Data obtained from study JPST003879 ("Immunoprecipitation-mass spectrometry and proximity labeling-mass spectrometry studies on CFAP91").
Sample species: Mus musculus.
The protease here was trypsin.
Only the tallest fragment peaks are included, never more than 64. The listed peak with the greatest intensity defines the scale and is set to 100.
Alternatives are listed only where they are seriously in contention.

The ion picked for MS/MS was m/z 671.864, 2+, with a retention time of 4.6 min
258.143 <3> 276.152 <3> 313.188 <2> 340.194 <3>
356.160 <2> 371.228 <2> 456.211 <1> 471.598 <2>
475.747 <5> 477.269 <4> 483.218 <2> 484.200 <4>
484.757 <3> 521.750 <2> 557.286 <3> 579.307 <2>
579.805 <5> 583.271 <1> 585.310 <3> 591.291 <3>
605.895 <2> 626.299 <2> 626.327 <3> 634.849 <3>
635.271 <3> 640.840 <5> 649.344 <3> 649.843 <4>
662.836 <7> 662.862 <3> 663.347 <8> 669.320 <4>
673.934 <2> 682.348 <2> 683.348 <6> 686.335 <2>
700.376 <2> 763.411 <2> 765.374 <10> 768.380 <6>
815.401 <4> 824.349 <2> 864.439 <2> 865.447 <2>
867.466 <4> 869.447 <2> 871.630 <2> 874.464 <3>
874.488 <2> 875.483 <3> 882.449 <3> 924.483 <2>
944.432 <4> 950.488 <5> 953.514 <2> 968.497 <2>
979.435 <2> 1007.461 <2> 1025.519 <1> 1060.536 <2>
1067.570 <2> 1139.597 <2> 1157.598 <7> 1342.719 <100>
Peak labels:
mz,ion
258.143,y2-H2O
276.152,y2
340.194,b3
475.747,b9-H2O 2+
484.200,int. PGEAE
484.757,b9 2+
579.307,y11 2+
583.271,int. PGEAEV
662.862,prec-H2O 2+
663.347,prec-NH3 2+
669.320,b6
768.380,b7
867.466,b8
874.488,y8
950.488,b9-H2O
968.497,b9
1060.536,y10
1067.570,b10
1139.597,y11-H2O
1157.598,y11
1342.719,prec
Proposed peptide: [Carbamidomethyl]-KPGEAEVVTVEK (0.55) or K[Carbamidomethyl]PGEAEVVTVEK (0.35)
The fragments leave the site open.
From protein: Calmegin (Clgn, P52194) | Taxon: Mus musculus | Neutral mass: 1341.713 Da